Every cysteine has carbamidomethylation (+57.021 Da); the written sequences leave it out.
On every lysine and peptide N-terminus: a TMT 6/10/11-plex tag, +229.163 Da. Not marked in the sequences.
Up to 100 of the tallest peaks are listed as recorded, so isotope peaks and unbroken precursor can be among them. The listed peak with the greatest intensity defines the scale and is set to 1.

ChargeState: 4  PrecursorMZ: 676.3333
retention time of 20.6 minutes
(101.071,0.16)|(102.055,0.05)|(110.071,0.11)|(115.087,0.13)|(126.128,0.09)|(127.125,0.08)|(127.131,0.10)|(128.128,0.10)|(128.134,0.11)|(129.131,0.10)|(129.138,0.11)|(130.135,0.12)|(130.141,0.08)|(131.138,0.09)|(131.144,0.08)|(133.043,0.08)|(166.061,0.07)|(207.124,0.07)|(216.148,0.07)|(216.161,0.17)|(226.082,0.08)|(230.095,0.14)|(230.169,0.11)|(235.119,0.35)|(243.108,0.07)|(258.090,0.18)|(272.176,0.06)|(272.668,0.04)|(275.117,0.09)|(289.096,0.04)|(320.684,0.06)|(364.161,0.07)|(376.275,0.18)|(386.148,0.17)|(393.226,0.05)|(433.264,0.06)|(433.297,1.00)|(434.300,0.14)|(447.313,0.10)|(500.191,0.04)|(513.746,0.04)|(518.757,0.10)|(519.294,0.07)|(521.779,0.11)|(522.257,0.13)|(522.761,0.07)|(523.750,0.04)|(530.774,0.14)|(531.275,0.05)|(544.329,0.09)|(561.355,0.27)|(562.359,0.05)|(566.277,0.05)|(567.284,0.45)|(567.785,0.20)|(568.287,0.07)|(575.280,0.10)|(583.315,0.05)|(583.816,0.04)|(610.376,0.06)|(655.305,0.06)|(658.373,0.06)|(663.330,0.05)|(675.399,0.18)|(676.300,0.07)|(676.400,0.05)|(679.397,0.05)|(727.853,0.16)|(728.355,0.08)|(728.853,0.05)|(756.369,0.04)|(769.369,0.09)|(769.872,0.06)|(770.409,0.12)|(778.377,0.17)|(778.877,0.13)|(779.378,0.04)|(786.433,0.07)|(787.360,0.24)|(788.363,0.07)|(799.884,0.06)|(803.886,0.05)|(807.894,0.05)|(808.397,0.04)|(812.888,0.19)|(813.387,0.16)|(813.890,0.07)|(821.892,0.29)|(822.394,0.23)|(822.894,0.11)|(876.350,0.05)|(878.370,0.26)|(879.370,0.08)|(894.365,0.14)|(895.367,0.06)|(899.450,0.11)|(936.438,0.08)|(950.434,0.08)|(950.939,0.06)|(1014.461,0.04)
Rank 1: YKDGDQCETSPCQNQGK
Match probability: 0.99
Runners-up: -
Chemical formula: C103[13C]12H183N28[15N]3O39S2 | Theoretical neutral mass: 2701.3045 Da | Precursor error: -0.1 ppm | Intensity explained: 55% | Bonds covered: 11 of 16 | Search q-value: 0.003 | Organism: Homo sapiens | Residues whose order the peaks leave open: Y1-D3, G4-Q6, P11-C12
Peak assignments:
* 101.07 = Q immonium
* 102.06 = E immonium
* 126.13 = reporter
* 127.13 = reporter
* 127.13 = reporter
* 128.13 = reporter
* 128.13 = reporter
* 129.13 = reporter
* 129.14 = reporter
* 130.14 = reporter
* 130.14 = reporter
* 131.14 = reporter
* 131.14 = reporter
* 133.04 = C(cam) immonium
* 230.17 = intact tag
* 272.67 = y3-NH3++
* 376.28 = y1
* 386.15 = internal PCQ
* 433.26 = b3++
* 433.30 = y2
* 434.30 = y2 isotope
* 500.19 = internal PCQN
* 522.26 = y7-NH3++
* 522.76 = y7-NH3++ isotope
* 530.77 = y7++
* 531.28 = y7++ isotope
* 544.33 = y3-NH3
* 561.36 = y3
* 562.36 = y3 isotope
* 583.32 = b6++
* 583.82 = b6++ isotope
* 658.37 = y4-NH3
* 663.33 = b7++
* 727.85 = b8++
* 728.36 = b8++ isotope
* 728.85 = b8++ 2nd isotope
* 769.37 = b9-H2O++
* 769.87 = b9-H2O++ isotope
* 778.38 = b9++
* 778.88 = b9++ isotope
* 779.38 = b9++ 2nd isotope
* 786.43 = y5-NH3
* 812.89 = b10-H2O++
* 813.39 = b10-H2O++ isotope
* 813.89 = b10-H2O++ 2nd isotope
* 821.89 = b10++
* 822.39 = b10++ isotope
* 822.89 = b10++ 2nd isotope
* 950.43 = b12++
* 950.94 = b12++ isotope
* 1014.46 = b13++

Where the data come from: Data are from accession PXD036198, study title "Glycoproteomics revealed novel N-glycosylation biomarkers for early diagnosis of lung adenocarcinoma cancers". Taxonomy: Homo sapiens. The sample: material: blood plasma; extract: HILIC-enriched N-glycopeptides, deglycosylated with PNGase F; mixed groups: stage I lung adenocarcinoma and healthy controls. Digested with trypsin. MS2 spectra: HCD, acquired on Q Exactive HF.